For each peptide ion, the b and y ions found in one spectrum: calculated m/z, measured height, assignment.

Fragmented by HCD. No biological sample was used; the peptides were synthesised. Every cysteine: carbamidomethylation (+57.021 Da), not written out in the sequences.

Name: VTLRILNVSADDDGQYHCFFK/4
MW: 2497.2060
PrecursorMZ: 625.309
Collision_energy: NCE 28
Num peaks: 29
147.113 19 y_1
201.123 24 b_2
294.181 10 y_2
348.742 5 b_6^2
405.763 24 b_7^2
441.250 6 y_3
455.298 9 b_8^2
470.309 4 b_4
543.745 14 y_8^2
583.393 11 b_5
601.258 33 y_9^2
658.772 27 y_10^2
696.477 19 b_6
716.285 48 y_11^2
738.339 16 y_5
751.804 67 y_12^2
766.704 31 y_19^3
795.320 100 y_13^2
799.413 8 b_15^2
800.386 33 y_20^3
810.520 88 b_7
844.854 10 y_14^2
880.944 9 b_16^2
901.403 18 y_6
901.876 4 y_15^2
909.588 14 b_8
1029.489 3 b_18^2
1086.483 9 y_8
1201.510 6 y_9

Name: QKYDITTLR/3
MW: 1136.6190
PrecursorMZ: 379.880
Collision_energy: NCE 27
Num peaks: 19
144.605 1 y_2^2
175.119 22 y_1
195.129 3 y_3^2
245.653 6 y_4^2
257.161 1 b_2
268.129 9 b_4^2
288.203 29 y_2
324.671 1 b_5^2
375.195 2 b_6^2
389.251 97 y_3
420.224 2 b_3
490.298 100 y_4
505.287 2 y_8^2
535.251 18 b_4
603.382 5 y_5
648.335 2 b_5
718.409 6 y_6
749.383 1 b_6
881.473 4 y_7

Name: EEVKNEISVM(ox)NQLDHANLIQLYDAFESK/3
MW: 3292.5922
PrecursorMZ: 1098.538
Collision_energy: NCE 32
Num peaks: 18
147.113 23 y_1
234.145 90 y_2
259.092 100 b_2
358.161 23 b_3
363.187 37 y_3
510.256 41 y_4
581.293 66 y_5
600.299 22 b_5
696.320 34 y_6
729.341 25 b_6
842.425 22 b_7
859.383 44 y_7
972.467 32 y_8
1097.544 17 b_19^2
1100.526 40 y_9
1213.610 29 y_10
1440.737 22 y_12
1511.774 17 y_13

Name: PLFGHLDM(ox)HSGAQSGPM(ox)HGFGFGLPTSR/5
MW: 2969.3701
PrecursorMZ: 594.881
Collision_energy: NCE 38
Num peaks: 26
175.119 12 y_1
211.144 28 b_2
230.629 35 y_4^2
262.151 7 y_2
358.213 3 b_3
363.199 30 y_3
390.706 2 b_7^2
415.234 2 b_4
427.201 1 b_12^3
460.251 100 y_4
532.753 3 b_9^2
552.293 4 b_5
576.269 3 b_10^2
604.779 3 b_11^2
630.357 5 y_6
636.300 2 y_19^3
640.298 3 b_12^2
663.961 4 b_19^3
704.327 4 b_13^2
731.991 3 b_21^3
776.354 4 b_15^2
780.404 5 b_7
834.447 3 y_8
898.398 2 b_17^2
927.439 3 b_8
1038.537 2 y_10